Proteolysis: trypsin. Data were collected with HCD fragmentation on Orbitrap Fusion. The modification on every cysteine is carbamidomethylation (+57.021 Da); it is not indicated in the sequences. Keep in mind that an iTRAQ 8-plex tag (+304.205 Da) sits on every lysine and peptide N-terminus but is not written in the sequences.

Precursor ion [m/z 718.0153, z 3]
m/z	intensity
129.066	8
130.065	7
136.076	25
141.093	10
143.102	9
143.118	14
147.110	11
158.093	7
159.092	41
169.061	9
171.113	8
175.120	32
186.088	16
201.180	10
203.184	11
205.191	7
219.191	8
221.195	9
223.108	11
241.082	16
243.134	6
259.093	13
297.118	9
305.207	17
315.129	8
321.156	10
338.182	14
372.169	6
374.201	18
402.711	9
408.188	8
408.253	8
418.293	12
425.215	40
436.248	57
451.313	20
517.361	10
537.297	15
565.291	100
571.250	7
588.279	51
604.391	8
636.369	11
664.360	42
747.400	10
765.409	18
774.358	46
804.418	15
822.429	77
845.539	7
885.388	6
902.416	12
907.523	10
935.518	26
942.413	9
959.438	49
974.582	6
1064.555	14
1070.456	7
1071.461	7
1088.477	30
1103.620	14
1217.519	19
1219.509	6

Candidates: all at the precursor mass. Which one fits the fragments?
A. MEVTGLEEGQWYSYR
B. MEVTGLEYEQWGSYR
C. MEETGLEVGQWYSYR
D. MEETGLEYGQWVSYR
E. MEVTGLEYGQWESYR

Candidate A: MEVTGLEEGQWYSYR. Number of matched b and y ions: 16 for A, 12 for B, 9 for C, 5 for D and 12 for E.

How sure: confident
Peak identities: 136.076 is Imm-Y | 143.118 is internal GL-CO | 158.093 is y1-NH3+ | 159.092 is Imm-W | 171.113 is internal GL | 175.120 is y1+ | 186.088 is internal GQ | 241.082 is internal EE-H2O | 243.134 is internal LE | 259.093 is internal EE | 297.118 is internal EGQ-H2O | 315.129 is internal EGQ | 321.156 is y2-NH3+ | 338.182 is y2+ | 372.169 is internal GQW | 408.188 is y3-NH3+ | 408.253 is a1+ | 425.215 is y3+ | 436.248 is b1+ | 537.297 is a2+ | 565.291 is b2+ | 571.250 is y4-NH3+ | 588.279 is y4+ | 636.369 is a3+ | 664.360 is b3+ | 747.400 is b4-H2O+ | 765.409 is b4+ | 774.358 is y5+ | 804.418 is b5-H2O+ | 822.429 is b5+ | 885.388 is y6-NH3+ | 902.416 is y6+ | 907.523 is a6+ | 935.518 is b6+ | 942.413 is y7-NH3+ | 959.438 is y7+ | 1064.555 is b7+ | 1070.456 is y8-H2O+ | 1071.461 is y8-NH3+ | 1088.477 is y8+ | 1217.519 is y9+